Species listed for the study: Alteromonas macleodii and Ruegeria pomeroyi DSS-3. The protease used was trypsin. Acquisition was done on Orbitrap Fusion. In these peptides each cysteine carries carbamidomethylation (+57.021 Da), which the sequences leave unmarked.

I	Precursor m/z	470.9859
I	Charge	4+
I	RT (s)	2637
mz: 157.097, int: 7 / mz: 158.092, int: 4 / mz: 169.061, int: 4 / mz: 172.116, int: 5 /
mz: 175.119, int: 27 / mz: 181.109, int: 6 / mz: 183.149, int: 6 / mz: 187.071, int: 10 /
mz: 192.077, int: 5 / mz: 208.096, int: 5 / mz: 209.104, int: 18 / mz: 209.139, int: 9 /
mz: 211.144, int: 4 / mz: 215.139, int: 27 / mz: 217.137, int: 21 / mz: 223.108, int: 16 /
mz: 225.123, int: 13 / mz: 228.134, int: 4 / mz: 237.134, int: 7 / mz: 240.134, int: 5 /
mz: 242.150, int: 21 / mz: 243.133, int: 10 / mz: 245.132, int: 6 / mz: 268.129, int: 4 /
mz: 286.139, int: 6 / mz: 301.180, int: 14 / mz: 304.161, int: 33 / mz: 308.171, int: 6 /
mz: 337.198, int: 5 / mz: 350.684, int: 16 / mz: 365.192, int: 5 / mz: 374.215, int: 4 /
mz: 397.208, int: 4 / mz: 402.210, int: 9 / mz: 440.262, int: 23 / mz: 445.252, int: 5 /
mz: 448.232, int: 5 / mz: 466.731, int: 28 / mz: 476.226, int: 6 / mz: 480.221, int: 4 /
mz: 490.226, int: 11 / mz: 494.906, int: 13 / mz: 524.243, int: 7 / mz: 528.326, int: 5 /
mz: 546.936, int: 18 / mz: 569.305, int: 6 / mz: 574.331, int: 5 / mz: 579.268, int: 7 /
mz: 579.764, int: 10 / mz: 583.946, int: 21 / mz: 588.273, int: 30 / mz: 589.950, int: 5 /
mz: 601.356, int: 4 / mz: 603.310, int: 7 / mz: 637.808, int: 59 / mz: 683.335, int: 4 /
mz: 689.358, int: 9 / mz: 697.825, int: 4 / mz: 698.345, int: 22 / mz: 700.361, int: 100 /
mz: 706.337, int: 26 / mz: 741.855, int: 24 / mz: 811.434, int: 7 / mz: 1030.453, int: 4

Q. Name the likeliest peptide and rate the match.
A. {"IEGVAHVQDESDRNGVR": 0.99}

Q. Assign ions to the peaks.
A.
ion	m/z
internal-GV	157.097
y_1-NH3	158.092
internal-EG-H2O	169.061
y_1	175.119
internal-AH-CO	181.109
internal-EG	187.071
internal-AH	209.104
internal-HV-CO	209.139
a_2	215.139
b_2-H2O	225.123
internal-VQ	228.134
internal-HV	237.134
b_2	243.133
internal-EGV-H2O	268.129
internal-EGV	286.139
y_5^2	301.180
b_6^2	304.161
internal-VAH	308.171
internal-HVQ	365.192
y_7^2	402.210
y_4	445.252
y_8^2	466.731
internal-HVQD	480.221
y_13^3	494.906
y_9^2	524.243
y_15^3	546.936
y_10-H2O^2	579.268
y_10-NH3^2	579.764
y_10^2	588.273
y_16^3	589.950
y_5	601.356
y_11^2	637.808
y_12-NH3^2	697.825
y_12^2	706.337
y_13^2	741.855
y_9-NH3	1030.453
Looks chimeric with: MLEEPPAR/2 at m/z 471.74, with b_2 245.132, y_4 440.262, y_5 569.305, y_6 698.345, y_7 811.434